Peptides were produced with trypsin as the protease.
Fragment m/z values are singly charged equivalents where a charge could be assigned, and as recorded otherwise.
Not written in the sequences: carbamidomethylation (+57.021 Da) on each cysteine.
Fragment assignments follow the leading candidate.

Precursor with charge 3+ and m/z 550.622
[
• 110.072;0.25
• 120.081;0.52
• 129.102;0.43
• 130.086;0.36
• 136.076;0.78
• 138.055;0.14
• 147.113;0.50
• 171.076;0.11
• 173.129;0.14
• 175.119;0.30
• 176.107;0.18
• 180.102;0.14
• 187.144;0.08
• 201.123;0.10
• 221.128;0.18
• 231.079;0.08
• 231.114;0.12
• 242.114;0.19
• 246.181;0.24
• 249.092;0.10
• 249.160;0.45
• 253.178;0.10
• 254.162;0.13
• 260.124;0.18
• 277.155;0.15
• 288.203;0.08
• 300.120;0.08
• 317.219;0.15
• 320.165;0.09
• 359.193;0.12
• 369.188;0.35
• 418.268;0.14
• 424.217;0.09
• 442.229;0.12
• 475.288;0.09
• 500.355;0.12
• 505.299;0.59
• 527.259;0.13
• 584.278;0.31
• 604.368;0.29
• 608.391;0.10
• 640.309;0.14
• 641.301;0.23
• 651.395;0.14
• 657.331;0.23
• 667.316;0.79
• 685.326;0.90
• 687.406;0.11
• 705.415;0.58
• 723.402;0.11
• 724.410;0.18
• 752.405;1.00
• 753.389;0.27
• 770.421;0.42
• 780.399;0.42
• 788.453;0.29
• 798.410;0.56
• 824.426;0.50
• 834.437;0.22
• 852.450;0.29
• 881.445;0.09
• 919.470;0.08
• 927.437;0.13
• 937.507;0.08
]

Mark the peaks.
147.113 → y1 +K
246.181 → y2 +V
317.219 → y3 +A
418.268 → y4 +T
505.299 → y5 +S
604.368 → y6 +V
705.415 → y7 +T
852.450 → y8 +M(+15.99)
254.162 → b2 +RP
369.188 → b3 +D
527.259 → b5 +GT
584.278 → b6 +G
685.326 → b7 +T
798.410 → b8 +L
129.102 → y1-H2O
130.086 → y1-NH3
201.123 → y4-NH3^2
687.406 → y7-H2O
788.453 → y8-CH4SO
834.437 → y8-H2O
780.399 → b8-H2O
881.445 → b9-CH4SO
927.437 → b9-H2O
657.331 → a7
770.421 → a8
231.079 → int M(+15.99)T-H2O
242.114 → int TGT-H2O
249.092 → int M(+15.99)T
260.124 → int TGT
359.193 → int VSTA

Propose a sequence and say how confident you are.
RPDGTGTLM(+15.99)TVSTAVK
Chance of being right: 99%
Lower-ranked matches: none in contention

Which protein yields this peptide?
SFRICE_002659 (SFRICE_002659, A0A2H1W5M2, Spodoptera frugiperda), residues 933 to 948 (shared; other genes: 1).

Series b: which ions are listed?
b2, b3, b5, b6, b7 and b8.

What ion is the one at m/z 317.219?
The ion y3 gives the peak at m/z 317.219; it corresponds to the last 3 residues (AVK), charge 1+.